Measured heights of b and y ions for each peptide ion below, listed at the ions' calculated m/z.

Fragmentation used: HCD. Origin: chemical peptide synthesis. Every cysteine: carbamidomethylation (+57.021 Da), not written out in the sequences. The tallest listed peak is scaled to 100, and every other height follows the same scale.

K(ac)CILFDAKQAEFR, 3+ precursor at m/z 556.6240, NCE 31
175.119;9% "y_1"
322.187;39% "y_2"
325.666;1% "y_5^2"
331.143;48% "b_2"
389.714;17% "y_6^2"
425.233;46% "y_7^2"
444.228;38% "b_3"
451.230;12% "y_3"
482.746;17% "y_8^2"
522.267;52% "y_4"
556.280;52% "y_9^2"
557.312;21% "b_4"
573.802;1% "b_9^2"
612.822;65% "y_10^2"
650.326;100% "y_5"
669.364;79% "y_11^2"
704.380;5% "b_5"
749.380;60% "y_12^2"
778.421;20% "y_6"
819.407;12% "b_6"
849.458;20% "y_7"
890.444;3% "b_7"
964.485;29% "y_8"
1018.539;1% "b_8"
1111.553;28% "y_9"
1224.637;17% "y_10"

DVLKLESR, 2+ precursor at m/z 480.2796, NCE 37
175.119;17% "y_1"
215.103;43% "b_2"
262.151;55% "y_2"
316.690;23% "y_5^2"
328.187;3% "b_3"
373.232;13% "y_6^2"
391.194;25% "y_3"
422.766;3% "y_7^2"
504.278;100% "y_4"
569.366;2% "b_5"
632.373;85% "y_5"
745.457;56% "y_6"
785.440;1% "b_7"

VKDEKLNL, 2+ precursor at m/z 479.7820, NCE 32
132.102;14% "y_1"
228.171;17% "b_2"
246.145;13% "y_2"
343.198;6% "b_3"
357.213;4% "b_6^2"
359.229;4% "y_3"
414.235;5% "b_7^2"
430.248;100% "y_7^2"
472.240;4% "b_4"
487.324;14% "y_4"
616.366;17% "y_5"
713.419;14% "b_6"
731.393;88% "y_6"
827.462;5% "b_7"
859.488;29% "y_7"

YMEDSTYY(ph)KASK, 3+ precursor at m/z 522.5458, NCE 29
147.113;17% "y_1"
234.145;17% "y_2"
295.111;18% "b_2"
305.182;12% "y_3"
420.189;15% "y_6^2"
433.277;16% "y_4"
470.712;18% "y_7^2"
514.228;34% "y_8^2"
539.181;7% "b_4"
571.742;43% "y_9^2"
636.263;70% "y_10^2"
676.307;60% "y_5"
701.783;100% "y_11^2"
839.370;64% "y_6"
940.418;33% "y_7"
1027.450;27% "y_8"
1142.477;20% "y_9"

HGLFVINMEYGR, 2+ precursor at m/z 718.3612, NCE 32
175.119;11% "y_1"
195.088;100% "b_2"
232.140;4% "y_2"
308.172;49% "b_3"
395.204;19% "y_3"
455.240;28% "b_4"
524.246;6% "y_4"
554.309;25% "b_5"
655.287;9% "y_5"
667.393;8% "b_6"
769.330;35% "y_6"
781.436;3% "b_7"
882.414;60% "y_7"
912.476;2% "b_8"
981.482;48% "y_8"
1041.519;4% "b_9"
1128.551;74% "y_9"
1204.582;1% "b_10"
1241.635;51% "y_10"
1298.656;81% "y_11"

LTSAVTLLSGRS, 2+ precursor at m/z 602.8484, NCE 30
215.139;27% "b_2"
302.171;4% "b_3"
373.208;17% "b_4"
416.748;1% "y_8^2"
472.277;20% "b_5"
546.306;3% "y_11^2"
733.420;100% "y_7"
832.489;34% "y_8"
903.526;13% "y_9"
990.558;43% "y_10"
1091.605;7% "y_11"

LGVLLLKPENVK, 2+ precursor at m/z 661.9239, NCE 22
147.113;35% "y_1"
171.113;4% "b_2"
246.181;11% "y_2"
270.181;47% "b_3"
360.224;14% "y_3"
383.265;59% "b_4"
470.795;13% "y_8^2"
496.349;71% "b_5"
527.337;66% "y_9^2"
539.337;6% "b_10^2"
576.871;25% "y_10^2"
586.320;100% "y_5"
588.871;6% "b_11^2"
605.382;24% "y_11^2"
609.433;62% "b_6"
714.414;84% "y_6"
737.528;23% "b_7"
827.499;93% "y_7"
940.583;48% "y_8"
963.624;6% "b_9"
1053.667;13% "y_9"
1077.667;12% "b_10"
1176.735;24% "b_11"

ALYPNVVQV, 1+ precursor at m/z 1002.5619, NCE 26
246.145;3% "y_2"
345.213;2% "y_3"
348.192;4% "b_3"
444.282;2% "y_4"
445.245;2% "b_4"
559.287;5% "b_5"
655.377;100% "y_6"
658.356;54% "b_6"
757.424;43% "b_7"
818.441;30% "y_7"
885.483;16% "b_8"

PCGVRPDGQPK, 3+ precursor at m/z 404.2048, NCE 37
147.113;41% "y_1"
244.166;100% "y_2"
258.091;13% "b_2"
285.644;2% "b_5^2"
315.112;6% "b_3"
391.684;6% "b_7^2"
414.181;2% "b_4"
420.195;4% "b_8^2"
477.262;11% "y_9^2"
484.224;2% "b_9^2"
544.273;2% "y_5"
557.277;11% "y_10^2"
570.282;5% "b_5"
641.325;11% "y_6"
782.361;2% "b_7"
839.383;6% "b_8"
967.441;2% "b_9"

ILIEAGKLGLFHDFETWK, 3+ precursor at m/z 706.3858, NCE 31
147.113;15% "y_1"
227.175;100% "b_2"
333.192;16% "y_2"
340.259;9% "b_3"
434.240;15% "y_3"
469.302;6% "b_4"
481.722;9% "y_7^2"
540.339;7% "b_5"
555.256;6% "y_8^2"
563.282;5% "y_4"
640.309;5% "y_10^2"
696.851;8% "y_11^2"
710.351;17% "y_5"
760.898;6% "y_12^2"
789.409;28% "y_13^2"
824.928;53% "y_14^2"
842.459;1% "b_15^2"
889.449;59% "y_15^2"
945.991;72% "y_16^2"
962.437;18% "y_7"
1002.533;13% "y_17^2"
1109.505;13% "y_8"
1222.589;5% "y_9"
1279.611;23% "y_10"
1392.695;10% "y_11"

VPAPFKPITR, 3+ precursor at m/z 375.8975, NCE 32
175.119;10% "y_1"
197.128;5% "b_2"
243.655;26% "y_4^2"
268.166;1% "b_3"
276.167;24% "y_2"
307.703;7% "y_5^2"
381.237;4% "y_6^2"
389.251;13% "y_3"
429.763;56% "y_7^2"
465.282;15% "y_8^2"
486.303;100% "y_4"
513.808;2% "y_9^2"
614.398;23% "y_5"
761.467;17% "y_6"
858.520;15% "y_7"
929.557;2% "y_8"

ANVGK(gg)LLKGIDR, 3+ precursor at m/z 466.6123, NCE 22
175.119;2% "y_1"
186.087;29% "b_2"
285.156;8% "b_3"
294.677;3% "y_5^2"
351.219;2% "y_6^2"
407.761;3% "y_7^2"
460.251;9% "y_4"
469.793;2% "b_8^2"
528.830;7% "y_8^2"
557.341;100% "y_9^2"
588.346;2% "y_5"
606.875;79% "y_10^2"
612.359;2% "b_11^2"
663.896;15% "y_11^2"
810.483;2% "b_7"

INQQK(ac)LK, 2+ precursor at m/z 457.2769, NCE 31
147.113;23% "y_1"
228.134;22% "b_2"
260.197;15% "y_2"
343.713;3% "y_5^2"
356.193;5% "b_3"
400.735;7% "y_6^2"
430.302;38% "y_3"
484.251;2% "b_4"
558.361;32% "y_4"
654.357;6% "b_5"
686.420;48% "y_5"
800.462;100% "y_6"

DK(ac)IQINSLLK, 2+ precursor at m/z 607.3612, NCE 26
147.113;7% "y_1"
260.197;6% "y_2"
286.140;100% "b_2"
373.281;2% "y_3"
399.224;31% "b_3"
460.313;5% "y_4"
464.795;3% "y_8^2"
527.282;8% "b_4"
549.848;6% "y_9^2"
574.356;20% "y_5"
640.366;5% "b_5"
687.440;28% "y_6"
815.499;78% "y_7"
928.583;80% "y_8"
954.525;2% "b_8"
1067.609;1% "b_9"